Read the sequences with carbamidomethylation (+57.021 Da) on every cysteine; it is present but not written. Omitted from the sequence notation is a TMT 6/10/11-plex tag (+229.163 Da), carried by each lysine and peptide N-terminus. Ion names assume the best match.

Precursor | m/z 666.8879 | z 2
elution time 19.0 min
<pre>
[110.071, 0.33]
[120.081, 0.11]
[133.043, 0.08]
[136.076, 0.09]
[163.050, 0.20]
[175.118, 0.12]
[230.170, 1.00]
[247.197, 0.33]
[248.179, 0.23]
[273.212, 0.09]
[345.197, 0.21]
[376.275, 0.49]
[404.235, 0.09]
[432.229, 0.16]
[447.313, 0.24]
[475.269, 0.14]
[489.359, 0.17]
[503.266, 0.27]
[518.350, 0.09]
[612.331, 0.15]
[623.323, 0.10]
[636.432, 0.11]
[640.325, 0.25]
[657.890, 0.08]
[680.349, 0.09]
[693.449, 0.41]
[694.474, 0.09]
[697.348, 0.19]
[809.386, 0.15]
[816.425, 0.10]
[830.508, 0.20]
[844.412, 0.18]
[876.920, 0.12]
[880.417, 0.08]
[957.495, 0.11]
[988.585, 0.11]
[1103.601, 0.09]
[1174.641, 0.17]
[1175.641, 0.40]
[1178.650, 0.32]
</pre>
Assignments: {"376.28": "y1 +K", "489.36": "y2 +L", "636.43": "y3 +F", "693.45": "y4 +G", "830.51": "y5 +H", "988.59": "y7 +SA", "345.20": "b1 +D", "432.23": "b2 +S", "503.27": "b3 +A", "640.33": "b4 +H", "697.35": "b5 +G", "844.41": "b6 +F", "957.50": "b7 +L", "404.24": "a2", "475.27": "a3", "612.33": "a4", "816.43": "a6", "110.07": "immonium H", "120.08": "immonium F", "230.17": "intact tag"}
Sequence: DSAHGFLK - 0.99
PTMs: only the fixed ones
Formula: C55[13C]8H99N13[15N]2O16
Calculated monoisotopic mass: 1331.7603 Da
Mass error: +0.7 ppm
From protein: Serotransferrin (TF, P02787)
Position in protein: 316-323
Observed mass: 1331.761 Da
Order not shown by the fragments: none

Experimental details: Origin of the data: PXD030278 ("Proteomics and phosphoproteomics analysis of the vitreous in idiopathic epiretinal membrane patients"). Organism: Homo sapiens. Experimental condition: material: vitreous humor. The proteins were cleaved with trypsin. The mass spectrometer used was Orbitrap Exploris 480, with HCD as the fragmentation method.